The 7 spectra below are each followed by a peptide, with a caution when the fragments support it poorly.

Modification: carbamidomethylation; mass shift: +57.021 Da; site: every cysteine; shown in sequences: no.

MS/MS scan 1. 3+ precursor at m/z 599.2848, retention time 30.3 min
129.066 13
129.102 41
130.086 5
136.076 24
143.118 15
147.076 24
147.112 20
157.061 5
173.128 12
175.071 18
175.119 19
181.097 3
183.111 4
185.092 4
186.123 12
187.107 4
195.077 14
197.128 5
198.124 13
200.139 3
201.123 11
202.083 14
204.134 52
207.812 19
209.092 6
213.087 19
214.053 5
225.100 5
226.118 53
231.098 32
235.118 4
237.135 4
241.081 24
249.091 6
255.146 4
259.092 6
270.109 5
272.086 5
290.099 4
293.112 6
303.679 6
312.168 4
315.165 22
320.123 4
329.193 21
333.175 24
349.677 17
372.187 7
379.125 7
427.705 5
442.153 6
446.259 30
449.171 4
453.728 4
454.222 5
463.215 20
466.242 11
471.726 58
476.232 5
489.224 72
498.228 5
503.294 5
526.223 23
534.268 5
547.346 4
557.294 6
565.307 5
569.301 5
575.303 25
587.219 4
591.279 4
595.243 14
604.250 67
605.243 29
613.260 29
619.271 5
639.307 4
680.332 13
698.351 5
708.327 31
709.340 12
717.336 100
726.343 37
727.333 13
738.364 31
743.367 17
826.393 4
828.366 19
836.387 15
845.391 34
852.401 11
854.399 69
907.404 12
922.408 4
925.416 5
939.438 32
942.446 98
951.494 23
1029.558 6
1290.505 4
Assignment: none found

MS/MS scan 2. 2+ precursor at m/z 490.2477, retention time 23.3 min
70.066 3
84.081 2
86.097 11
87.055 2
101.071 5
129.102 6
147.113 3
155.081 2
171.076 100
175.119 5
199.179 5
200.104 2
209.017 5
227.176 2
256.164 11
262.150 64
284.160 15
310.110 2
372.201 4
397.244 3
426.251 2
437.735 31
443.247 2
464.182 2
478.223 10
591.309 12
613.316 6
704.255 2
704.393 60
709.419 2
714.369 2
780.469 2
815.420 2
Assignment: no peptide assigned

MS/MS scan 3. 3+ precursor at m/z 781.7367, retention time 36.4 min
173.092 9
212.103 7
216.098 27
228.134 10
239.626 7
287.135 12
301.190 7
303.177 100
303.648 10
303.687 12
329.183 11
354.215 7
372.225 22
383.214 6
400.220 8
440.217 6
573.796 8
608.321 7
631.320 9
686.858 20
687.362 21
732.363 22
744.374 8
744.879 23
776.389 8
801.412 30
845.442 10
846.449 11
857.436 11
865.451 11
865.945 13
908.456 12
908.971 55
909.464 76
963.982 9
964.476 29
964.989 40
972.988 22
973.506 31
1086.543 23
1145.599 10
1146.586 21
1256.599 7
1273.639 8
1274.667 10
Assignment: unknown

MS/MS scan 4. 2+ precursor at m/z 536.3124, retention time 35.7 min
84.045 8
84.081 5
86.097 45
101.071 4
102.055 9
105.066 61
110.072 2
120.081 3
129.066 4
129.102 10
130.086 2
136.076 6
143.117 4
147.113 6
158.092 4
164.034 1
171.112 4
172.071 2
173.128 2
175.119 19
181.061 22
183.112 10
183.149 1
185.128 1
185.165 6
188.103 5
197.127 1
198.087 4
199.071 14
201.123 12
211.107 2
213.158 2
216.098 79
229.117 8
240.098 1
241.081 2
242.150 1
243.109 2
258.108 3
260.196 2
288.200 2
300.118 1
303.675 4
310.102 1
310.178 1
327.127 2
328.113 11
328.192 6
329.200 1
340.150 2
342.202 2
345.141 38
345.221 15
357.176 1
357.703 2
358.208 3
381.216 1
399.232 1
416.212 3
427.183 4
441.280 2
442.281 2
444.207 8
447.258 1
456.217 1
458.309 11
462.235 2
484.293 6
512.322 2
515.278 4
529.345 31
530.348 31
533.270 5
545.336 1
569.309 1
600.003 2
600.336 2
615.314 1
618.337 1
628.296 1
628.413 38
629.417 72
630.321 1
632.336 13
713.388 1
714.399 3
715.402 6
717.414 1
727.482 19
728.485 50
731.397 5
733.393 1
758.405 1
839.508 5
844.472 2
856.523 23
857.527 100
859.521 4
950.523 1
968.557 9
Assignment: unidentified

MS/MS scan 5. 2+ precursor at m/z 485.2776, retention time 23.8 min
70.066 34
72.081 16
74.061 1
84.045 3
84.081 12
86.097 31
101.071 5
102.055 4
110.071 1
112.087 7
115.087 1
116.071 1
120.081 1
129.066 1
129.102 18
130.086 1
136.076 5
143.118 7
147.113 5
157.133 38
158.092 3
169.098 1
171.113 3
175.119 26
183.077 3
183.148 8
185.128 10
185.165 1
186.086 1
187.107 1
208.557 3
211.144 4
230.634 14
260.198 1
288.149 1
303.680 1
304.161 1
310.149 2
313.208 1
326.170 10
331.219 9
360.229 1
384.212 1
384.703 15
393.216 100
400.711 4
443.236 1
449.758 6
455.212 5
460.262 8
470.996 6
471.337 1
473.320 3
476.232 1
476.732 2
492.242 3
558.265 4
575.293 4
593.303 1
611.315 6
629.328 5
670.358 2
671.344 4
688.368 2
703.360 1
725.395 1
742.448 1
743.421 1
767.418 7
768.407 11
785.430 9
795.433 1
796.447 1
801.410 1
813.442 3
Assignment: ALPLDERR (98%)
Modifications: none
Error: +0.3 ppm
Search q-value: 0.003
Peak annotations: 70.066 imm P | 84.045 imm E-H2O | 86.097 imm L/I | 102.055 imm E | 112.087 imm R-NH3 | 157.133 a2 | 158.092 y1-NH3 | 175.119 y1 | 183.148 int. LP-CO | 185.128 b2 | 211.144 int. LP | 288.149 y4²⁺ | 313.208 y2-H2O | 326.170 int. PLD | 331.219 y2 | 384.212 y6-H2O²⁺ | 384.703 y6-NH3²⁺ | 393.216 y6²⁺ | 443.236 y3-NH3 | 449.758 y7²⁺ | 455.212 int. PLDE | 460.262 y3 | 558.265 y4-NH3 | 575.293 y4 | 611.315 int. PLDER | 670.358 y5-H2O | 671.344 y5-NH3 | 688.368 y5 | 767.418 y6-H2O | 768.407 y6-NH3 | 785.430 y6 | 795.433 b7

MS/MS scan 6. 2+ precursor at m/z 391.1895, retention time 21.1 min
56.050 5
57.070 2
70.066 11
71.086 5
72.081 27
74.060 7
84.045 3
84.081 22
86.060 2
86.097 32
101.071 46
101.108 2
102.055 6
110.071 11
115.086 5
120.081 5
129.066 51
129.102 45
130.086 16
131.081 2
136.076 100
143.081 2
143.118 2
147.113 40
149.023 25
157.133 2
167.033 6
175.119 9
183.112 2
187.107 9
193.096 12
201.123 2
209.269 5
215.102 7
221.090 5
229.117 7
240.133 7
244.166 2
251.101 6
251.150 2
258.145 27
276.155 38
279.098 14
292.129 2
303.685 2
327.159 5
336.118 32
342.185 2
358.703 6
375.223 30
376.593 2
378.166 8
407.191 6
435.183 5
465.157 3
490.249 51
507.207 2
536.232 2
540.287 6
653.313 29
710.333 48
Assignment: AGYDVEK (98%)
Modifications: none
Error: -1.2 ppm
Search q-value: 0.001
Peak annotations: 72.081 imm V | 84.045 imm E-H2O | 84.081 imm K-NH3 | 101.071 a2 | 101.108 imm K | 102.055 imm E | 129.066 b2 | 129.102 y1-H2O | 130.086 y1-NH3 | 136.076 imm Y | 147.113 y1 | 187.107 int. DV-CO | 193.096 int. GY-CO | 201.123 int. VE-CO | 215.102 int. DV | 221.090 int. GY | 229.117 int. VE | 251.101 int. YD-CO | 258.145 y2-H2O | 276.155 y2 | 279.098 int. YD | 292.129 b3 | 327.159 y5²⁺ | 336.118 int. GYD | 375.223 y3 | 378.166 int. YDV | 435.183 int. GYDV | 490.249 y4 | 507.207 int. YDVE | 653.313 y5 | 710.333 y6

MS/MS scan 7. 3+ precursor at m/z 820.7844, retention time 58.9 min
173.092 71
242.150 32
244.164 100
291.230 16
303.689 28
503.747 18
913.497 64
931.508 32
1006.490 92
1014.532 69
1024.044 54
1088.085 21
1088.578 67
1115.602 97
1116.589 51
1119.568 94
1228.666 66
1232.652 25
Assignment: not identified

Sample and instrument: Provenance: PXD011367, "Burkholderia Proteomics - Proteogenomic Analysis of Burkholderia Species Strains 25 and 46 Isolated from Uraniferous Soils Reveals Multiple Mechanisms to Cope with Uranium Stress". The sample was prepared from Burkholderia sp. H5.7(2011). Two Burkholderia strains isolated from uranium-contaminated soil were grown in microcosms with or without uranyl nitrate to study how they cope with uranium stress. Cell proteomes from treated and untreated cultures at day 1, the time of maximum uranium depletion, were compared by label-free shotgun proteomics alongside genome sequencing. The proteins were cleaved with trypsin. The experiment used Q Exactive as its mass spectrometer.